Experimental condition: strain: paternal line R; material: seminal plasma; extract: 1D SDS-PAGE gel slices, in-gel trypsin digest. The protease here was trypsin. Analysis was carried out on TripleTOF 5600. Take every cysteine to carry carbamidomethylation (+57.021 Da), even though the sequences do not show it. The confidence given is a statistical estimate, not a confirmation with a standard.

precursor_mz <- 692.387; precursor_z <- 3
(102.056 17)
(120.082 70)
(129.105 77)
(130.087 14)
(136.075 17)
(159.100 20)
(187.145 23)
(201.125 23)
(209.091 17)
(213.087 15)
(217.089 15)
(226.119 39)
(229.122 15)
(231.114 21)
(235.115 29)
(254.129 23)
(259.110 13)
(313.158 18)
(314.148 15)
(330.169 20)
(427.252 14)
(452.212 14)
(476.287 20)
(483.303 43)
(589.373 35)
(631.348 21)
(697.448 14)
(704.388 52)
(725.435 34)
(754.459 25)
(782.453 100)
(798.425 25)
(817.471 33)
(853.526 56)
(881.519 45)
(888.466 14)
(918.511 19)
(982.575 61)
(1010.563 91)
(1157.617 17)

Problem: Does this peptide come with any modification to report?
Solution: No, none.

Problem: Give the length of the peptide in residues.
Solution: Residue count: 18.

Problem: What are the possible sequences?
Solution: VLNRIEGVEFTIDLSNKK
Certainty: 0.99

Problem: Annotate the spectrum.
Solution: 102.056 (immonium E); 120.082 (immonium F); 130.087 (y1-NH3+); 476.287 (y4+); 483.303 (b4+); 589.373 (y5+); 704.388 (y6+); 725.435 (b6+); 754.459 (a7+); 782.453 (b7+); 817.471 (y7+); 853.526 (a8+); 881.519 (b8+); 918.511 (y8+); 1010.563 (b9+); 1157.617 (b10+)

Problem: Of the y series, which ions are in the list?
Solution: y4, y5, y6, y7 and y8.

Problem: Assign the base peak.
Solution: You are looking at b7+ at m/z 782.453, which corresponds to the first 7 residues (VLNRIEG), charge 1+.

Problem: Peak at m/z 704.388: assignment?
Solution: The peak at m/z 704.388 belongs to y6+, i.e. the last 6 residues (DLSNKK), charge 1+.